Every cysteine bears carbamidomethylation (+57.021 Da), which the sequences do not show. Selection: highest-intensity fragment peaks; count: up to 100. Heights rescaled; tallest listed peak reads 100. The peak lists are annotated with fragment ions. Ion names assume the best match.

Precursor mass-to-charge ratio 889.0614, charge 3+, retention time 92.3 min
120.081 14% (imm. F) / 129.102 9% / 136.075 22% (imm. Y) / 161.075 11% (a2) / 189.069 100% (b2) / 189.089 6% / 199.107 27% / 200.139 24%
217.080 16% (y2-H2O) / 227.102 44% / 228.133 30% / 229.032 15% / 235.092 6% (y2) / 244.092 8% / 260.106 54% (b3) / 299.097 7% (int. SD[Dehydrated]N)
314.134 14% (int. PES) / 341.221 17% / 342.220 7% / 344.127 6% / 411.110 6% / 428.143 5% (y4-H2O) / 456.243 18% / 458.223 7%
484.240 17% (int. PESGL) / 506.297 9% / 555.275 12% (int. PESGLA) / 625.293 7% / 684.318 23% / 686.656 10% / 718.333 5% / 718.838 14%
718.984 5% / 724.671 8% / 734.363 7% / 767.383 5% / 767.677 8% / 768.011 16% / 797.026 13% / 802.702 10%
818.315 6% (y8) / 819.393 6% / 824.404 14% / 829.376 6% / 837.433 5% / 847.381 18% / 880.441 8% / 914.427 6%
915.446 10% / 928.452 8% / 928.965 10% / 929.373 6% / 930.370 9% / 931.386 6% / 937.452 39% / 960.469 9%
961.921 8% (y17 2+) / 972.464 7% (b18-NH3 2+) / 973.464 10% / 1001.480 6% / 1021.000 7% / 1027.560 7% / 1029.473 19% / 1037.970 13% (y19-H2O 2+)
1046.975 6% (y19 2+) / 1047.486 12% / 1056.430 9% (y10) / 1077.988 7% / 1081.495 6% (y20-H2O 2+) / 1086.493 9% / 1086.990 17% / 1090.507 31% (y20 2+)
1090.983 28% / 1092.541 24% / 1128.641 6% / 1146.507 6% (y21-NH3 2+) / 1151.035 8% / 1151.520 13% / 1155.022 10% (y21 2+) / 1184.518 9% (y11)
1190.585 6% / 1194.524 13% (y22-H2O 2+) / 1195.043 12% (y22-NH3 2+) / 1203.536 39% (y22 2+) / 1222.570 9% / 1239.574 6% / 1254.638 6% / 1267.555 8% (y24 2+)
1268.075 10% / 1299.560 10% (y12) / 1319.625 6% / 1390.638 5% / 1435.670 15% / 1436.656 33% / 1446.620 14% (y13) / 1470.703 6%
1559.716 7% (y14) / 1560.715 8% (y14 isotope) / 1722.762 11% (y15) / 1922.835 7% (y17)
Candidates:
1. MGAPESGLAEYLFDKHTLGDSD[Dehydrated]NES: 0.50
2. MGAPESGLAEYLFDKHTLGD[Dehydrated]SDNES: 0.15
3. MGAPESGLAEYLFDKHTLGDS[Dehydrated]DNES: 0.10
The fragments leave the site open.
Neutral mass: 2664.162 Da

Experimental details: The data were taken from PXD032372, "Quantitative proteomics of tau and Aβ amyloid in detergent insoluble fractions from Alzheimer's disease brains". Biological source: Homo sapiens. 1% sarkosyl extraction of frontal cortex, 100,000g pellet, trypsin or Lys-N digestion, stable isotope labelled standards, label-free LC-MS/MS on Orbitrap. The sample: material: frontal cortex; clinical group: Alzheimer's disease. The proteins had been digested by trypsin. Fragmentation was carried out by HCD, with Orbitrap Eclipse as the instrument.